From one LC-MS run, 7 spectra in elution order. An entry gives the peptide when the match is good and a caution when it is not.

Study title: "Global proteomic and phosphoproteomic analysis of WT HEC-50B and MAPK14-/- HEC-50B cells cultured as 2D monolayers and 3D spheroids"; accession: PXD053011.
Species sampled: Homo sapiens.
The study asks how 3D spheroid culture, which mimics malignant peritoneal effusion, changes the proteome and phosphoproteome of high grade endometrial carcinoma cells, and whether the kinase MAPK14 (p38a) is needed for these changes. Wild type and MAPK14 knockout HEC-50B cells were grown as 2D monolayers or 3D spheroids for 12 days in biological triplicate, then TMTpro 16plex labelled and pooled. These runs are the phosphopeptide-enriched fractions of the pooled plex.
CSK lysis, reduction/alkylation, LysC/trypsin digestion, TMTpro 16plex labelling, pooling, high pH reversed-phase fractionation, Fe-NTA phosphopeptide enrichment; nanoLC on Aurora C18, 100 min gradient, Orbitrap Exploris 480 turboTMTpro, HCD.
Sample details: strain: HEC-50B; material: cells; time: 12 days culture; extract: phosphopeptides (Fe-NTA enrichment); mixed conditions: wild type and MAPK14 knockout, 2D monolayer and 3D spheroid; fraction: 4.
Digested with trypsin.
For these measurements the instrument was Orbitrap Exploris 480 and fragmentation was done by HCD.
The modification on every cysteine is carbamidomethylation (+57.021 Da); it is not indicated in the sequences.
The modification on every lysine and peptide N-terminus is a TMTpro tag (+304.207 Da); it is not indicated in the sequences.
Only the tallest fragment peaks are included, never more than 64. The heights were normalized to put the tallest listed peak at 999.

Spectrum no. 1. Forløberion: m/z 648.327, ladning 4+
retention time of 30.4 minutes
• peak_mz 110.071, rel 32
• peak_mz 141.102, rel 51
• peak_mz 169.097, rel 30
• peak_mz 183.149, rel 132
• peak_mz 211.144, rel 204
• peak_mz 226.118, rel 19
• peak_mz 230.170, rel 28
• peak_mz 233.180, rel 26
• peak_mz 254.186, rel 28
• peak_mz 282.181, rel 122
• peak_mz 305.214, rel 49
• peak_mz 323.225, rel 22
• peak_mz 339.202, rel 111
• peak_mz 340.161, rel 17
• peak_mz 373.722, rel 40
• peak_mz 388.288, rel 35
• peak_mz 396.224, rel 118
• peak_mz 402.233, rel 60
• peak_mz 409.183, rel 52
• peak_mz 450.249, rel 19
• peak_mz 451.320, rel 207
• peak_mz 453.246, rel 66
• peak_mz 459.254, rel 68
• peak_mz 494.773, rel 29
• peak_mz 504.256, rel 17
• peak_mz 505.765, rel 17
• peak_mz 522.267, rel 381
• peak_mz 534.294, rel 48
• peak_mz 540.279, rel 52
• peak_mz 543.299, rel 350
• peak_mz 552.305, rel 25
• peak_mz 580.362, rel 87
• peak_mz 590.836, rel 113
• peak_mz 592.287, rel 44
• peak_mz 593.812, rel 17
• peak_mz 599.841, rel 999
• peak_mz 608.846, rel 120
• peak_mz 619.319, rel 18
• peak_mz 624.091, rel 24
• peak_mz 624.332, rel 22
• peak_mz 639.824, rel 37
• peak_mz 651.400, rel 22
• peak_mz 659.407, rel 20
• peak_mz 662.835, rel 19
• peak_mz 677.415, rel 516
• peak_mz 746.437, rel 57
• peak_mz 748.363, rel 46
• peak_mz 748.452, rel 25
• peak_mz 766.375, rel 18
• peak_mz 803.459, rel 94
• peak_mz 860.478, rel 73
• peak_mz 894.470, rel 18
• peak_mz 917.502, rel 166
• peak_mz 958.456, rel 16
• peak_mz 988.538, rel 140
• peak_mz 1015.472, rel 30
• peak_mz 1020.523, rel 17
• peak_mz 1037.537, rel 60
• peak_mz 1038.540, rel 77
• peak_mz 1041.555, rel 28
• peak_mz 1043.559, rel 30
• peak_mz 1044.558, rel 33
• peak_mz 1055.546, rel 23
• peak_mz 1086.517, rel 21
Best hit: no confident match

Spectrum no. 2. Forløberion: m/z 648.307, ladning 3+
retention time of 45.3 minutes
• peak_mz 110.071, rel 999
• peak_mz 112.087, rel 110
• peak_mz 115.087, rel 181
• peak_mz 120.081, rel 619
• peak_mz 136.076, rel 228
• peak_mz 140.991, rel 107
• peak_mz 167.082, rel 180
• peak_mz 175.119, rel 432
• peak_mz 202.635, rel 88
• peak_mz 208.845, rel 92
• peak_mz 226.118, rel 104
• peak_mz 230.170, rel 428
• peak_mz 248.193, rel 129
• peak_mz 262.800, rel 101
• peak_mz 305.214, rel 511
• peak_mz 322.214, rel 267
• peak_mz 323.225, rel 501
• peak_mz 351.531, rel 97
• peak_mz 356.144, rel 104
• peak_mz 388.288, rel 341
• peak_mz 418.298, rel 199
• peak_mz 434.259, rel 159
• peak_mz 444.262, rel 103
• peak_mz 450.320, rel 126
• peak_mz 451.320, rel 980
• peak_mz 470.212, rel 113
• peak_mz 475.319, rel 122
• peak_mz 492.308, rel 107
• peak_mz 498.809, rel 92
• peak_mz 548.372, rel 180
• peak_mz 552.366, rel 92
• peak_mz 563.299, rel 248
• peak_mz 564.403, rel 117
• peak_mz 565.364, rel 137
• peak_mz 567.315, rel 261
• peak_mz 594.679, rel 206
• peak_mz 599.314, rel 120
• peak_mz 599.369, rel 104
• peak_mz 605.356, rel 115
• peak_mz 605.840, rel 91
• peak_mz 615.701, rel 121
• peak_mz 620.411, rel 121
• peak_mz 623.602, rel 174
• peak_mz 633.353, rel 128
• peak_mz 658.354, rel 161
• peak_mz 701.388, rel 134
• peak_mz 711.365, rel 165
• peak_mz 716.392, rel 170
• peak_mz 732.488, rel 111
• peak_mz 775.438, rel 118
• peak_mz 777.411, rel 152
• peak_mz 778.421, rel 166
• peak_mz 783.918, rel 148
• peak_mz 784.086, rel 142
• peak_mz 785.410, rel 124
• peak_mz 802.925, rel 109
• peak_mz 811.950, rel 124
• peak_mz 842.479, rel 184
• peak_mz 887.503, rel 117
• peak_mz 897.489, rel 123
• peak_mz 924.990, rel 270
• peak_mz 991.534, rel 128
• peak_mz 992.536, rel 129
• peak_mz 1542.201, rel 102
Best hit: unassigned

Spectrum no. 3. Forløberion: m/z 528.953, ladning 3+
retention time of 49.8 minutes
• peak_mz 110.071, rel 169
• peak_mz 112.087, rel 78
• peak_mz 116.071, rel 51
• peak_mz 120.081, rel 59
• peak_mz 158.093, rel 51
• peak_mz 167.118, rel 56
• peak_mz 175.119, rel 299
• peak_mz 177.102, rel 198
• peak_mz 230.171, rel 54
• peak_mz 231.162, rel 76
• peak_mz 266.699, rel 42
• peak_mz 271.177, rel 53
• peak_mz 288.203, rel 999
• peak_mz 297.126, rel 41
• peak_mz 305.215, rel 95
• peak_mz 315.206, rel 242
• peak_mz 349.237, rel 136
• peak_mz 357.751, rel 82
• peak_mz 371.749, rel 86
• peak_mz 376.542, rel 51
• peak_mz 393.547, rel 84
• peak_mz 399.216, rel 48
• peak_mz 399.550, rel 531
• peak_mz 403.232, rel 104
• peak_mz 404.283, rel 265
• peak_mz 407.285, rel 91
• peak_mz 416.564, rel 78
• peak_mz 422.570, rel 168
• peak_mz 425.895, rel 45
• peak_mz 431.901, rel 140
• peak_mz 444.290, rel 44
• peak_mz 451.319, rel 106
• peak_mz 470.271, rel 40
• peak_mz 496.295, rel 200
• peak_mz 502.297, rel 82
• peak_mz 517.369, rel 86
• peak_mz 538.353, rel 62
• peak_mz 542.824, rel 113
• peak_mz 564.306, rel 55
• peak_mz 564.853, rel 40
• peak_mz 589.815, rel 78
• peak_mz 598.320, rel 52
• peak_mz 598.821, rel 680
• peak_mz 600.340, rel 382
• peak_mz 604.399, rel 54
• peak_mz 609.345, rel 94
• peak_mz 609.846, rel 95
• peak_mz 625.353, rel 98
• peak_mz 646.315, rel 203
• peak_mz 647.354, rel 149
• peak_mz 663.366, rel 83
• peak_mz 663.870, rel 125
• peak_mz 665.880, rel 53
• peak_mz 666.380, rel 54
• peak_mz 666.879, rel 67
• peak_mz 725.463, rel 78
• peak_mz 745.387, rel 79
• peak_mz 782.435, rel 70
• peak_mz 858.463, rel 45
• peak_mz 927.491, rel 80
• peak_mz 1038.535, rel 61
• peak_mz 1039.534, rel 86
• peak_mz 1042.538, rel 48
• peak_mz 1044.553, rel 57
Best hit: RVS(ph)LVGADDLR (prob. 98%)
Peak labels: [(112.087, "Imm-R-NH3"), (158.093, "y1-NH3"), (175.119, "y1"), (231.162, "b1++"), (271.177, "y2-NH3"), (288.203, "y2"), (305.215, "intact tag"), (315.206, "b3-H3PO4++"), (371.749, "b4-H3PO4++"), (403.232, "y3"), (470.271, "b5++"), (496.295, "parent-H3PO4+++"), (542.824, "b8-H3PO4++"), (600.340, "b9-H3PO4++"), (646.315, "y6"), (745.387, "y7"), (858.463, "y8"), (927.491, "y9-H3PO4")]

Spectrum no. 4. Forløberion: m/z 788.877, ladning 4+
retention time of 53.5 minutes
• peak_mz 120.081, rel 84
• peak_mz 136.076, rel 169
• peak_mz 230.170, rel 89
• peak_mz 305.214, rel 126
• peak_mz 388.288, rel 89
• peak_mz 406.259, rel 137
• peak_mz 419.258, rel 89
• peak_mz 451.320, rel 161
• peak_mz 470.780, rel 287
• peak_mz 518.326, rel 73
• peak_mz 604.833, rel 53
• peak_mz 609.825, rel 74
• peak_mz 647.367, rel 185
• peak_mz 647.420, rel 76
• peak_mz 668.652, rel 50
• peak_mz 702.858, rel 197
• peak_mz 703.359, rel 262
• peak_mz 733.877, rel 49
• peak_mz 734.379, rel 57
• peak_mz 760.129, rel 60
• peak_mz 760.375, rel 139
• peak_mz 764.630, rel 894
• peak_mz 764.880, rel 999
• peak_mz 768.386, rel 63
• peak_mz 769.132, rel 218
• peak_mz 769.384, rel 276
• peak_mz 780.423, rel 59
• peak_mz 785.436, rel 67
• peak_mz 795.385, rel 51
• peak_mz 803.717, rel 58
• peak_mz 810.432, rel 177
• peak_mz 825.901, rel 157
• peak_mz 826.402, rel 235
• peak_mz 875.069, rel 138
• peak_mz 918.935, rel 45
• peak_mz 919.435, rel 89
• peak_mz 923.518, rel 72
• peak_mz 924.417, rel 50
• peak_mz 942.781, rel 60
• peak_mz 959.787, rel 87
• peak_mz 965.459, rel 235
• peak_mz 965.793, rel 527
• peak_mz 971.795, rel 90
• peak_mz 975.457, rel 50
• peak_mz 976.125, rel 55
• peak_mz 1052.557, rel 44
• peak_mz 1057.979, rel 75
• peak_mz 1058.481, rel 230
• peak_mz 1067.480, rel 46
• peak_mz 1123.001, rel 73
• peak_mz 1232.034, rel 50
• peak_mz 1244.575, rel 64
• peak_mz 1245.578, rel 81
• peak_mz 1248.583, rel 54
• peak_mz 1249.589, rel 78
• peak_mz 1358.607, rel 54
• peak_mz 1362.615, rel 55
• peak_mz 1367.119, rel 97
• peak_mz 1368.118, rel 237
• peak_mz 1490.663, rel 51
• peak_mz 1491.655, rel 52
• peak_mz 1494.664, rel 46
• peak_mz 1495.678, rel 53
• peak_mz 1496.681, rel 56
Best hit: unidentified

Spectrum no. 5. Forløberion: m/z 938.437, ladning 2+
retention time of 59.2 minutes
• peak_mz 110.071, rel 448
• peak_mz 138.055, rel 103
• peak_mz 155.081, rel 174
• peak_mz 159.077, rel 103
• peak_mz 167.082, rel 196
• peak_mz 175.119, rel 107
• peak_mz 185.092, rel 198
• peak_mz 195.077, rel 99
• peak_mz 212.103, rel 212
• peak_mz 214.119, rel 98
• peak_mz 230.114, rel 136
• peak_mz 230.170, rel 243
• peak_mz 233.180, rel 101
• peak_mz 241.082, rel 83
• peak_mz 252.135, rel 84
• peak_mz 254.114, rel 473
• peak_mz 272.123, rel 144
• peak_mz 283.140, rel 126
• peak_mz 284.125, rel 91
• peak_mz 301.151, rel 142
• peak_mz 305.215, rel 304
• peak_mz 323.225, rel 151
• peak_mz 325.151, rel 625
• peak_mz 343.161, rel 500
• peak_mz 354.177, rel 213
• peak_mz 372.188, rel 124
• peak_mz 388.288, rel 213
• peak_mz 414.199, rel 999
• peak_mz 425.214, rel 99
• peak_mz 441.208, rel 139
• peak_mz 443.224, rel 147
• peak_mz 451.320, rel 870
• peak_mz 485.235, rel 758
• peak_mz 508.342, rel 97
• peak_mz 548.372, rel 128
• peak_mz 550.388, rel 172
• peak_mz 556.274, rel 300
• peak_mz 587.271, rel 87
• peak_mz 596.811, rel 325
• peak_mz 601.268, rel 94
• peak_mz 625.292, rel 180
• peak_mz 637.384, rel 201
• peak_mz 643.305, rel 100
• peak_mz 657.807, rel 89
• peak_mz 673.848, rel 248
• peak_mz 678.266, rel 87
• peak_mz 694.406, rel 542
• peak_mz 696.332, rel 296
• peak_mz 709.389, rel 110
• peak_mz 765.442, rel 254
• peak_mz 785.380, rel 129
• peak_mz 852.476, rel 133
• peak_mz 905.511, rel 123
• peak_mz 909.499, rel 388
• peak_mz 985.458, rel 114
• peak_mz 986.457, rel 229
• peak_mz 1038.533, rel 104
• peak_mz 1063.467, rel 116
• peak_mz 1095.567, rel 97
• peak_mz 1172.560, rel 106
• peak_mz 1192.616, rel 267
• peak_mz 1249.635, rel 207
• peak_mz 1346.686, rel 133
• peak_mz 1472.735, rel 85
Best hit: no reliable match

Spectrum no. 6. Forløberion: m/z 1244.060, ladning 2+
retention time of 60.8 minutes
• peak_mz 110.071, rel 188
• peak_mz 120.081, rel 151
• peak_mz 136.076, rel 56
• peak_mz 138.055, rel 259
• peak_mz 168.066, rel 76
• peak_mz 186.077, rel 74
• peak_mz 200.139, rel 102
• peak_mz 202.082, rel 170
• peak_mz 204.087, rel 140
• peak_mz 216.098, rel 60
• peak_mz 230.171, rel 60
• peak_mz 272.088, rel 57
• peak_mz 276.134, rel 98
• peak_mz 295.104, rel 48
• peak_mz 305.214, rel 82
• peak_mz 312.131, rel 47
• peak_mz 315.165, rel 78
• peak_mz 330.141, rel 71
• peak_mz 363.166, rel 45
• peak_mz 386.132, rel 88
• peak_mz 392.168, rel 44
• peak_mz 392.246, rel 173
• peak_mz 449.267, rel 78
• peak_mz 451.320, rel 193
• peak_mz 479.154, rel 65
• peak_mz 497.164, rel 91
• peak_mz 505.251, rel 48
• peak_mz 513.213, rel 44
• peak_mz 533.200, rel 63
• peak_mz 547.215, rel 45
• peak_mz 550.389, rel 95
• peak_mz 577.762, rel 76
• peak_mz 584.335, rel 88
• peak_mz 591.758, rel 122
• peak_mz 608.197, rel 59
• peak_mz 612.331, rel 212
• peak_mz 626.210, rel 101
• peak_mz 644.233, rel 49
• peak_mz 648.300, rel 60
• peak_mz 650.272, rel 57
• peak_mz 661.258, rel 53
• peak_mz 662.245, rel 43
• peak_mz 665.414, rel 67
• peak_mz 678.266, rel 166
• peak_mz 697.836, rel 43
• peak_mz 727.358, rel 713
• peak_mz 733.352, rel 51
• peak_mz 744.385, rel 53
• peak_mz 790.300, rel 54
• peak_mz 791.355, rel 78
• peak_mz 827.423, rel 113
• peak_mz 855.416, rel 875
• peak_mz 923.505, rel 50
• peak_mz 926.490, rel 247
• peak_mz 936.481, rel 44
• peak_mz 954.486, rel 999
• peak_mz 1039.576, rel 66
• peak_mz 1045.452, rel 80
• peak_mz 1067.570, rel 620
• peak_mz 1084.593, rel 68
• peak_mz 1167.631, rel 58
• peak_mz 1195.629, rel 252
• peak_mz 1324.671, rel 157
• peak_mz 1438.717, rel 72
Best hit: no reliable match

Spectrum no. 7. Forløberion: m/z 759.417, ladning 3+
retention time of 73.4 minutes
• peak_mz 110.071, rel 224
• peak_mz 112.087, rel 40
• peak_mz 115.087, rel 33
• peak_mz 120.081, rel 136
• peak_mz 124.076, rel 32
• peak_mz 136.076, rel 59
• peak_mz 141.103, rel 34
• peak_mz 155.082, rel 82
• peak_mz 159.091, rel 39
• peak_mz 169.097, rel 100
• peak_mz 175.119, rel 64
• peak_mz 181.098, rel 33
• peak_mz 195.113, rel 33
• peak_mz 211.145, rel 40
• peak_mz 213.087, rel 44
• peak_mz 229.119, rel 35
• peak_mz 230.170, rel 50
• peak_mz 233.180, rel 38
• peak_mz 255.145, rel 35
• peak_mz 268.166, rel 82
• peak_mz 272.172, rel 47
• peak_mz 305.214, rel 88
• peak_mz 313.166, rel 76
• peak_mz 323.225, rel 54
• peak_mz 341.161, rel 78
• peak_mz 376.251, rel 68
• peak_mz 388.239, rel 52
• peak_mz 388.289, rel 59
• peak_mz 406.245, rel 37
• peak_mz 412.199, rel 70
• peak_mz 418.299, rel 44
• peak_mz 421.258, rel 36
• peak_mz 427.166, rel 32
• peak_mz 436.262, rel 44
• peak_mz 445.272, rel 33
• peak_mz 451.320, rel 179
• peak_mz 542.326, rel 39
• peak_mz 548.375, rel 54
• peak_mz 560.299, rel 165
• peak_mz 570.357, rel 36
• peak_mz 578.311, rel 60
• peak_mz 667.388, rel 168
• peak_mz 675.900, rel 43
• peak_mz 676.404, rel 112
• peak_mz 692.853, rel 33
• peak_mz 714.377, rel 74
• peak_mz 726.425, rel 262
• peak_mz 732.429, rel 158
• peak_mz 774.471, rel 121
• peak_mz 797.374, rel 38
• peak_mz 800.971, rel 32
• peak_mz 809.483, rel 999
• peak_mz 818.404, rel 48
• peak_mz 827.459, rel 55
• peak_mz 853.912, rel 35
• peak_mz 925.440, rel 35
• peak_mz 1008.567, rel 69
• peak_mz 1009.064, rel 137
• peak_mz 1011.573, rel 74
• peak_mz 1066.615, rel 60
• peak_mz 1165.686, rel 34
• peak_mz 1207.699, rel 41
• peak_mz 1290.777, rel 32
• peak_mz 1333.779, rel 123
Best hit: unassigned